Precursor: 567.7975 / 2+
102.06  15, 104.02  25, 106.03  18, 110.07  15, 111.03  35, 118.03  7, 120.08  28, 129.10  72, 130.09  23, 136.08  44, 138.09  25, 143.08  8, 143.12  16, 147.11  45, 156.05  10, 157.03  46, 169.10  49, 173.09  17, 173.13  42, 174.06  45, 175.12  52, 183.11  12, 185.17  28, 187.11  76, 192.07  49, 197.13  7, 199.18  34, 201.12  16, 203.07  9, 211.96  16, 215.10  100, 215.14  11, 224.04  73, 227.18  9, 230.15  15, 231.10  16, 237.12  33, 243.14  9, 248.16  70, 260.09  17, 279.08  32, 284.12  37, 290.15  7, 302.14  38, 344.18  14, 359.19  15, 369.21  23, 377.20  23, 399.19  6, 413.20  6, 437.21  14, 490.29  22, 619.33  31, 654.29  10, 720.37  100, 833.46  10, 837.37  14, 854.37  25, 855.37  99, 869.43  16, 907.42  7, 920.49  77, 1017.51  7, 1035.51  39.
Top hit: VDSLTEIETK [99%]
Mods: none; Formula: C48H83N11O20; Share of listed intensity explained: 44%; Cleavages seen: 9 of 9; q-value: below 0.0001; Species: Bacillus subtilis; Residues the ladder does not order: none
Annotation: 102.06 [E immonium] | 129.10 [y1-H2O] | 130.09 [y1-NH3] | 147.11 [y1] | 187.11 [a2] | 215.10 [b2] | 230.15 [y2-H2O] | 248.16 [y2] | 284.12 [b3-H2O] | 302.14 [b3] | 344.18 [internal LTE] | 359.19 [y3-H2O] | 377.20 [y3] | 490.29 [y4] | 619.33 [y5] | 720.37 [y6] | 833.46 [y7] | 869.43 [b8-H2O] | 920.49 [y8] | 1017.51 [y9-H2O] | 1035.51 [y9]

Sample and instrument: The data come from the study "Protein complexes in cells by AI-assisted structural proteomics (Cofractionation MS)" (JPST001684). The specimen is from Bacillus subtilis subsp. subtilis str. 168. Sample details: strain: 168. Protease used: trypsin. Run on Q Exactive.